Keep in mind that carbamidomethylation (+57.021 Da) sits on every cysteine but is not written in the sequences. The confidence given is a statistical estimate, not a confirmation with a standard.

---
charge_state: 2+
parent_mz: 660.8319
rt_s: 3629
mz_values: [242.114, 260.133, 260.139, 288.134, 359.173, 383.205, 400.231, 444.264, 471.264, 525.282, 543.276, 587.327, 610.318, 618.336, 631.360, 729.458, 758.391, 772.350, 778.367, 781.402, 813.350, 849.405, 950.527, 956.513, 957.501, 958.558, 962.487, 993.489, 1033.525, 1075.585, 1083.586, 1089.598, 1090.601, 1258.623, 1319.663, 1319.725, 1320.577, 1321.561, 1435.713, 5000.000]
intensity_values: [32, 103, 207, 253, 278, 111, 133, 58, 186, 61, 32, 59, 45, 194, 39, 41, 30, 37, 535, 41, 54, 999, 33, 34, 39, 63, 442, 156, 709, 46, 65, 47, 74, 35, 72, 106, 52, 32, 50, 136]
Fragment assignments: 400.231 -> y3; 471.264 -> y4; 618.336 -> y5; 778.367 -> y6; 849.405 -> y7; 962.487 -> y8; 1033.525 -> y9; 288.134 -> b2; 359.173 -> b3; 383.205 -> y3-17; 525.282 -> b5-18; 260.139 -> a2
Suggested sequence: TWAIACFAPQR, firm
PTMs: only the fixed ones; Mass error: +3.6 ppm; Intensity explained: 72%; Backbone bonds with an ion: 7 of 10; Observed mass: 1319.649 Da

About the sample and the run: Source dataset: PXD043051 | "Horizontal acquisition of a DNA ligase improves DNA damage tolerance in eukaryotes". Sample organism: Adineta vaga. Sample conditions: material: whole animal soluble protein extract. Digestion enzyme: trypsin. Analysis was carried out on timsTOF Pro.